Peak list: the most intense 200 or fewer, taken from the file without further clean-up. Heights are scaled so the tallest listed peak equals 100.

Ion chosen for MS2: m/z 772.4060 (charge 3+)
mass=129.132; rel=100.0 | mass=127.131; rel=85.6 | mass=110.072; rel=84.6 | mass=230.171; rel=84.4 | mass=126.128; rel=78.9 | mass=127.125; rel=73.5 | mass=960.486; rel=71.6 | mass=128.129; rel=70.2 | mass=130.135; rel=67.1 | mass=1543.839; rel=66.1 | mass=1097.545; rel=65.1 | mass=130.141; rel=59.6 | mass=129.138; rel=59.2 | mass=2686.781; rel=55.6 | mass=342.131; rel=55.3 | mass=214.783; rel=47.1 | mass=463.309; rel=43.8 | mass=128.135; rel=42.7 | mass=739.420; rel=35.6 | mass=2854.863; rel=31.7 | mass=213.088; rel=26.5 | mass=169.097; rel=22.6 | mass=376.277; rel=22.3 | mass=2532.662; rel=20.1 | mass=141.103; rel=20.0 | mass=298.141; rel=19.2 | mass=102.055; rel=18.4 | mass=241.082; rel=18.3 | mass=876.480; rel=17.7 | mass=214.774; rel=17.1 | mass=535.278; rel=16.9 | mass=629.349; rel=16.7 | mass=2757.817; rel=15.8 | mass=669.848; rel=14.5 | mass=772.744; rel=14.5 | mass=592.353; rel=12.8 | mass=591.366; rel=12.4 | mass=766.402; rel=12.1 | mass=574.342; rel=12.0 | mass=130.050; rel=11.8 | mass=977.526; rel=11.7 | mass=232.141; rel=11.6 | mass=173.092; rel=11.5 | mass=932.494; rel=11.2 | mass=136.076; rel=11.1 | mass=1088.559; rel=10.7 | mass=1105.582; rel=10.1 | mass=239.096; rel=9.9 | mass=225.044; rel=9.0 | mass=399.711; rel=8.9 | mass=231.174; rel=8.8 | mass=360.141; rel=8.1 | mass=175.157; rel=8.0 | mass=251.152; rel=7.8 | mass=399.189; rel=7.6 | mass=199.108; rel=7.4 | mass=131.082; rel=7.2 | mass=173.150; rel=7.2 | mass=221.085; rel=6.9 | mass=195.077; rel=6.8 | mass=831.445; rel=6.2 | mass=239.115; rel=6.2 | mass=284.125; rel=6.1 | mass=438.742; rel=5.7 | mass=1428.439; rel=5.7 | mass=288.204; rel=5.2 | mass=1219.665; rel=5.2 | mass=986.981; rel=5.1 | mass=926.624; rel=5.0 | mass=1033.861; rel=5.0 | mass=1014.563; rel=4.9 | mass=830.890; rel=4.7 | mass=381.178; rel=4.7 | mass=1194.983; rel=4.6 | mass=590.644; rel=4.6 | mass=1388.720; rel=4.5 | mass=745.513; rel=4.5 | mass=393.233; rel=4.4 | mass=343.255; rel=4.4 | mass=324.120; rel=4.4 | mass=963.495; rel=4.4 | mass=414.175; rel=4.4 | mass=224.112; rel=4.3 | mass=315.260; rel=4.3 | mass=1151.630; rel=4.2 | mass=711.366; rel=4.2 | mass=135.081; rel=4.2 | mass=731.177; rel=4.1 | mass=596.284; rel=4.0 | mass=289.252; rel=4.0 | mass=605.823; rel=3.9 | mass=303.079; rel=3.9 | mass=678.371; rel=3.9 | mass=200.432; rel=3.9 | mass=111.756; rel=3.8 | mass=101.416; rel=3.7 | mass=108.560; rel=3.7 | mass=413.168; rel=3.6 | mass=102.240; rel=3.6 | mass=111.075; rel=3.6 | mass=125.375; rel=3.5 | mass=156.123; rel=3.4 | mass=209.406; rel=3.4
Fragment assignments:
y1 376.277
y2 463.309
y3 592.353
y4 739.420
y5 876.480
y5(2+) 438.742
y6 977.526
y7 1105.582
y9(2+) 678.371
y16(2+) 986.981
b1 343.255
b5 629.349
b7 831.445
b8 960.486
b9 1097.545
b10(2+) 605.823
b11(2+) 669.848
y3-18 574.342
y7-17 1088.559
b12-18(2+) 711.366
a1 315.260
a8 932.494
parent-18(3+) 766.402
Imm-E 102.055
Imm-H 110.072
whole tag 230.171
reporter 126.128
reporter 127.125
reporter 127.131
reporter 128.129
reporter 128.135
reporter 129.132
reporter 129.138
reporter 130.135
reporter 130.141
Imm-H iso1 111.075
whole tag iso1 231.174
First choice: [TMT6plex]-IGGGDTTEHIQTHFESK[TMT6plex]
Posterior probability: 0.60
Competing matches: [TMT6plex]-LGGGDTTEHIQTHFESK[TMT6plex] (0.35)
The I/L forms fit the peaks equally well.
Observed mass: 2314.196 Da

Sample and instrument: Source organism: Homo sapiens. Conditions of this sample: strain: iPSC line with NKX2-1 GFP and SFTPC tdTomato reporters; material: iPSC-derived alveolar epithelial type 2 cells; genotype: doxycycline-inducible KRAS G12D in AAVS1; extract: whole proteome; tmt mix: doxycycline vs vehicle. Enzymatic digestion was performed using trypsin. Source instrument: Q Exactive HF-X. Processing: isotope clusters collapsed and converted to charge 1; other peaks left as measured.